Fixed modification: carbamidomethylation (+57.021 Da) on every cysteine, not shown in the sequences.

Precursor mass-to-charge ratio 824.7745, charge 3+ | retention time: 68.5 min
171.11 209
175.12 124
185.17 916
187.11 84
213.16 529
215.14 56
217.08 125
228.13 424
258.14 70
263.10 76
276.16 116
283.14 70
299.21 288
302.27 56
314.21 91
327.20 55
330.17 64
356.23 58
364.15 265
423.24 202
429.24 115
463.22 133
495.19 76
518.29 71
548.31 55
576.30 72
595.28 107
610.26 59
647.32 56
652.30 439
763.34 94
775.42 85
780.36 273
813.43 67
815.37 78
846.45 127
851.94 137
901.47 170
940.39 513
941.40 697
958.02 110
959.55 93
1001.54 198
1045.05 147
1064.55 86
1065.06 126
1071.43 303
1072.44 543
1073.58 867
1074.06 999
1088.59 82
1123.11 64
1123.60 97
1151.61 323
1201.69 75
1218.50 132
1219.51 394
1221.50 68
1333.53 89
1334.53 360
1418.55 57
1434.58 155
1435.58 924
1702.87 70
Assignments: b2 at 171.11, b3 at 228.13, y2-H2O at 258.14, y2 at 276.16, a4 at 299.21, b4 at 327.20, y4 at 518.29, y5 at 647.32, y6 at 775.42, y7 at 846.45, y14++ at 851.94, y15++ at 901.47, y16++ at 958.02, y8 at 959.55, y17++ at 1001.54, y18++ at 1045.05, y19-H2O++ at 1064.55, y19-NH3++ at 1065.06, y9 at 1088.59, y20++ at 1123.11, y20++ isotope at 1123.60, y21++ at 1151.61, y10 at 1201.69, y14 at 1702.87
Putative peptide: GLGVGSSLVEEDKLELAKELEEK
How sure: 99%
Error: +0.4 ppm | Bonds covered: 16 of 22 | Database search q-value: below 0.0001 | Protein match: Phosphoglycerate kinase (Esi_0151_0005, D8LFP9) | Location: 278-300 | Observed mass: 2471.302 Da
Further peaks fit a co-eluting peptide: VITDFMCQGGDFTR, 2+, precursor 823.87. Ions: y1 at 175.12, b2 at 213.16, b3 at 314.21, y3 at 423.24, b4 at 429.24, b5 at 576.30, y6 at 652.30, y7 at 780.36, y8 at 940.39, y9 at 1071.43, y10 at 1218.50, y11 at 1333.53, y12 at 1434.58

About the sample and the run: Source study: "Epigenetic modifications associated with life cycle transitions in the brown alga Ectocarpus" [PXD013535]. organism=Ectocarpus siliculosus. Sample details: strain: Ec32; material: histones from isolated nuclei; extract: acid-extracted histones, SDS-PAGE gel band, protease digest. Digestion: trypsin. Data were collected with HCD fragmentation on Q Exactive HF-X.